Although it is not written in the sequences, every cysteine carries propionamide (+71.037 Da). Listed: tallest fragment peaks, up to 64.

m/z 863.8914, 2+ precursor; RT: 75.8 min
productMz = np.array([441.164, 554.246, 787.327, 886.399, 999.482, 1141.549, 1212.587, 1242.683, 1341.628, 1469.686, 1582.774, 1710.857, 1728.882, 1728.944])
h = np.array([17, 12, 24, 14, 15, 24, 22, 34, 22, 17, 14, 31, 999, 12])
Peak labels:
| m/z | ion |
|---|---|
| 787.327 | y6 |
| 441.164 | b4 |
| 999.482 | y8 |
| 886.399 | y7 |
| 554.246 | b5 |
Leading candidate: (-17.03)-QDVDLCLVSSCEYK
Confidence: 90%
Chemical formula: C73H115N17O27S2
Calculated monoisotopic mass: 1725.7590 Da
Precursor error: +5.4 ppm
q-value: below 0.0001
Protein match: Microtubule-associated protein 1B (MAP1B, P46821)
Residues: 2078-2091
Order taken from the database: Q1-D4, S9-K14

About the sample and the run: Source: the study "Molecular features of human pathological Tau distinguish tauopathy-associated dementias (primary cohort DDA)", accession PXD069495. Source organism: Homo sapiens. The sample: material: cerebral cortex; clinical group: chronic traumatic encephalopathy; extract: sarkosyl-insoluble fraction. Digestion of the proteins employed trypsin. MS used: timsTOF Pro.